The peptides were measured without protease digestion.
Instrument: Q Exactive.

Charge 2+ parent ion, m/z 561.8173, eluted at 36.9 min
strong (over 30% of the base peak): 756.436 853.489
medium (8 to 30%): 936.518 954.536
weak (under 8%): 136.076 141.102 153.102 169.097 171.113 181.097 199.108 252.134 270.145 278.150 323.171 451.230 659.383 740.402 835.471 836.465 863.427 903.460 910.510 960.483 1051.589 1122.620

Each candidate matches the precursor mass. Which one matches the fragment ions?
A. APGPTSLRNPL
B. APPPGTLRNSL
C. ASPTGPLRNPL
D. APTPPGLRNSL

Choice D (APTPPGLRNSL).

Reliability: very strong
Labelled peaks: 141.102: a2+, 169.097: b2+, 171.113: int. GL, 181.097: int. PT-H2O, 199.108: int. PT, 252.134: b3-H2O+, 270.145: b3+, 659.383: y6+, 756.436: y7+, 835.471: y8-H2O+, 836.465: y8-NH3+, 853.489: y8+, 936.518: y9-H2O+, 954.536: y9+, 1051.589: y10+, 1122.620: parent+